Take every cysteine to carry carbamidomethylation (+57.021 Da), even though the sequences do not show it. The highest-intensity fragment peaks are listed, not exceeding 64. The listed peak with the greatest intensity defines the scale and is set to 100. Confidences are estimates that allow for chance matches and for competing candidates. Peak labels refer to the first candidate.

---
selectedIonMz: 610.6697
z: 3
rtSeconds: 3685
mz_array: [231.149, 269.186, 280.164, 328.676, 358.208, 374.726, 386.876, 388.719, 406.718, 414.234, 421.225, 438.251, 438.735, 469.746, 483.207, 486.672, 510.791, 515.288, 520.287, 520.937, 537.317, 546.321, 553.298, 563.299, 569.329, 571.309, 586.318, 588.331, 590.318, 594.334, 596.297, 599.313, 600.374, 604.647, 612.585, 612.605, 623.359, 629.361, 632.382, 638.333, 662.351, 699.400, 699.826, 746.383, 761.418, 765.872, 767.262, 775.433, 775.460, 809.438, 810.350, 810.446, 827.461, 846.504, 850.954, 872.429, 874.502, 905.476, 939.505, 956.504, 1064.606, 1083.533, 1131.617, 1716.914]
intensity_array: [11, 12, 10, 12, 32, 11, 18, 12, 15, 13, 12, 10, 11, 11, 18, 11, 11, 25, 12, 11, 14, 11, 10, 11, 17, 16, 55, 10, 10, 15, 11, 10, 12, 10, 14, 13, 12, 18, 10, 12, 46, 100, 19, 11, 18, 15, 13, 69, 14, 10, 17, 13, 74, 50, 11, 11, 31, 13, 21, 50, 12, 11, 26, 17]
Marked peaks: y6 = 699.400, y7 = 827.461, b7 = 775.433, y5 = 586.318, a8 = 846.504, y8 = 956.504, y3 = 358.208, b8 = 874.502, y15 = 1716.914, y7++ = 414.234, y8-H2O++ = 469.746
Top hit: ITKDGIFVEQLEVNPK
Conf.: 95%
Formula: C83H136N20O26; Calculated monoisotopic mass: 1828.9935 Da; Precursor mass error: -3.4 ppm; Cleavages seen: 7 of 15; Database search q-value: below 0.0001; Measured neutral mass: 1828.987 Da; Order taken from the database: T2-F7, E12-V13, N14-K16

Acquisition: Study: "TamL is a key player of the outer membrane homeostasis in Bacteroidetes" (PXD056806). The sample was taken from Flavobacterium johnsoniae. Sample details: medium: CYE medium. Digestion of the proteins employed trypsin. The experiment used timsTOF Pro as its mass spectrometer.